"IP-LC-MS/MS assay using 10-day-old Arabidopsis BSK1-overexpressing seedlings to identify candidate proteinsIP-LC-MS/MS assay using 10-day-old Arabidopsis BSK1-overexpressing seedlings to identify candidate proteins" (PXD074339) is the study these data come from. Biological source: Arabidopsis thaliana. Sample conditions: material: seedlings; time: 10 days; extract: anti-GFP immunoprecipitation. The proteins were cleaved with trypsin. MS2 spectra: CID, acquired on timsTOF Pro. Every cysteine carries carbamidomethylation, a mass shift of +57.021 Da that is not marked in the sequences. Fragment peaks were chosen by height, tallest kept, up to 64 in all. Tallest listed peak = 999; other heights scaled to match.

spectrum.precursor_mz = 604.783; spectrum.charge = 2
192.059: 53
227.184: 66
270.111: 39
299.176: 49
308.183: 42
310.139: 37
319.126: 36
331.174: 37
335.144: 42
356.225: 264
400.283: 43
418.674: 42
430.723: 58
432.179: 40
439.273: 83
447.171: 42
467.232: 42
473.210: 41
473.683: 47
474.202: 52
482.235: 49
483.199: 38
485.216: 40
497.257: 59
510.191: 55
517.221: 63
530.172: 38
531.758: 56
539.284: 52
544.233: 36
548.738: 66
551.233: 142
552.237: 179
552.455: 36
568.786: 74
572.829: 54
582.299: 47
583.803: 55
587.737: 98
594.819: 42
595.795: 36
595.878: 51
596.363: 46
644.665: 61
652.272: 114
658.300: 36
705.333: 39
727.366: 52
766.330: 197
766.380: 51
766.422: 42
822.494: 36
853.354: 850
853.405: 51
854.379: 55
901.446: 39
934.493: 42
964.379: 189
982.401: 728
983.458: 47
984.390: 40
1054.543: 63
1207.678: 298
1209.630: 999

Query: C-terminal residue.
Arginine, i.e. R.

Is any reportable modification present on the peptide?
No reportable modification.

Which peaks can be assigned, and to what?
335.144 = y2 | 551.233 = y4 | 652.272 = y5 | 766.330 = y6 | 853.354 = y7 | 982.401 = y8 | 356.225 = b3 | 447.171 = y3-NH3 | 418.674 = y7-NH3++ | 964.379 = y8-H2O | 483.199 = y8-NH3++ | 539.284 = b5-H2O | 727.366 = b7-H2O | 595.795 = parent-H2O++ | 432.179 = internal ESNT

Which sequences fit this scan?
ILESNTSECR
Confidence: 0.99
Other possibilities: n/a

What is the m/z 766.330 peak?
m/z 766.330, ion y6, the last 6 residues (NTSECR), charge 1+.

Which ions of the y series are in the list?
y2, y4, y5, y6, y7 and y8.

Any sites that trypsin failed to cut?
Zero.